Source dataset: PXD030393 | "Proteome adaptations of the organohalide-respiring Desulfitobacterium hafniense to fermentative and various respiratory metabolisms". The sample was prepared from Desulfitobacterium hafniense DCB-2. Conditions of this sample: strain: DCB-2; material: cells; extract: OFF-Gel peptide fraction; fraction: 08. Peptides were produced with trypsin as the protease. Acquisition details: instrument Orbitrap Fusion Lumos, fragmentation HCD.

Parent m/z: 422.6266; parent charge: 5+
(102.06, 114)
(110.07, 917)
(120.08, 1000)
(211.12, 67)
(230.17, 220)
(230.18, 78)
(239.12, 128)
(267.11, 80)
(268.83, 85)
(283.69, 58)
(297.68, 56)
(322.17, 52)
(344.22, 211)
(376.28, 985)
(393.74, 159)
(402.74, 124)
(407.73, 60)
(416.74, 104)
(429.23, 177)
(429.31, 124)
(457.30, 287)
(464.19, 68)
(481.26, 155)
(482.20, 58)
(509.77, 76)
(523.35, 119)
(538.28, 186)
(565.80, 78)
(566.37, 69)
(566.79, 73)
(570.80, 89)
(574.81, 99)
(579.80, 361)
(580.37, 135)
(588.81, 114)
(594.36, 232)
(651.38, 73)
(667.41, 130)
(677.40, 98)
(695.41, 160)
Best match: (+229.16)-NIHTHEGGTHESGFK(+229.16)
Reliability: almost certain
Mods: a TMT 6/10/11-plex tag on the N-terminus and a TMT 6/10/11-plex tag on K15
Formula: C86[13C]8H143N25[15N]2O28
Theoretical neutral mass: 2108.0805 Da
Precursor error: +7.6 ppm
Explained intensity: 85%
Bonds covered: 13 of 14
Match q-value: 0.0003
Protein match: DNA gyrase subunit B (gyrB, B8FXX0)
Neutral mass: 2108.097 Da
Specificity: one end was not made by the enzyme
Explained peaks:
imm(E)	102.06
imm(H)	110.07
imm(F)	120.08
internal HT-CO	211.12
whole tag	230.17
internal HT	239.12
internal HE	267.11
b3++	297.68
b1	344.22
y1	376.28
b5-H2O++	407.73
b5++	416.74
a2	429.31
b2	457.30
b6++	481.26
b7++	509.77
y2	523.35
b8++	538.28
y9-H2O++	565.80
a3	566.37
y9++	574.81
b9-H2O++	579.80
y3	580.37
b9++	588.81
b3	594.36
y4	667.41
b4-H2O	677.40
b4	695.41